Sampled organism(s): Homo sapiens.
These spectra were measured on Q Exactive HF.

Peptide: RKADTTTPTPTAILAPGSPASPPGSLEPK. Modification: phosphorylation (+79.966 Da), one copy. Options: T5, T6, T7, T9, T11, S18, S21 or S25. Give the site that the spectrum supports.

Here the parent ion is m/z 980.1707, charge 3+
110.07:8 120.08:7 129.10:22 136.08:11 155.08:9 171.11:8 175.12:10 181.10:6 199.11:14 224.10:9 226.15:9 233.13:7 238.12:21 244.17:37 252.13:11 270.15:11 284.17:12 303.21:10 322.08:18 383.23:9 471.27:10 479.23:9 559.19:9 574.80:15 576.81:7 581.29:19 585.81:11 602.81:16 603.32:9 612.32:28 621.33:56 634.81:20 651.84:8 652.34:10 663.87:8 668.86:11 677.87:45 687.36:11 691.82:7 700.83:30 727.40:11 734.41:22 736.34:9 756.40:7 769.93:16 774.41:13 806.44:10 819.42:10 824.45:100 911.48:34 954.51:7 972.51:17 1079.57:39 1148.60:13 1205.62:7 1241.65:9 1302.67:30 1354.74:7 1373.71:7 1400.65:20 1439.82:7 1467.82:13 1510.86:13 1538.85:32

Judged by y9 at 911.48 and y11 at 1079.57, the fit is to S18 and not to S21. S18, not T11, is consistent with b12++ at 621.33, b13++ at 677.87 and b15 at 1538.85. The ions y8 at 824.45, y9 at 911.48 and y11 at 1079.57 fit S18 and not S25. The modified residue is S18: RKADTTTPTPTAILAPGS[Phospho]PASPPGSLEPK.

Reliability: near certain
Marked peaks: y2 +PK 244.17, y7 727.40, y8 +P 824.45, y9 +S 911.48, y11 +PA 1079.57, y14 +PGS[Phospho] 1400.65, y14++ 700.83, y15++ +A 736.34, b4 471.27, b7 +TTT 774.41, b9 +PT 972.51, b11++ +PT 585.81, b12 +A 1241.65, b12++ 621.33, b13 +I 1354.74, b13++ 677.87, b14 +L 1467.82, b14++ 734.41, b15 +A 1538.85, b15++ 769.93, y1-H2O 129.10, y2-H2O 226.15, y8-H2O 806.44, y12-H3PO4 1148.60, y12-H3PO4++ 574.80, y13-H3PO4 1205.62, y13-H3PO4++ 603.32, y14-H3PO4 1302.67, y14-H3PO4++ 651.84, y14-H2O++ 691.82, y15-H3PO4 1373.71, y15-H3PO4++ 687.36, b7-H2O 756.40, b9-H2O 954.51, b11-H2O++ 576.81, b13-H2O++ 668.86, a14 1439.82, a15 1510.86, int(PG) 155.08, int(TP-CO) 171.11, int(TP-H2O) 181.10, int(TP) 199.11, int(PPG) 252.13, int(PTA) 270.15, int(PGS[Phospho]) 322.08, int(PTAI) 383.23, int(PPGSLE) 581.29, y14-H3PO4++ iso1 652.34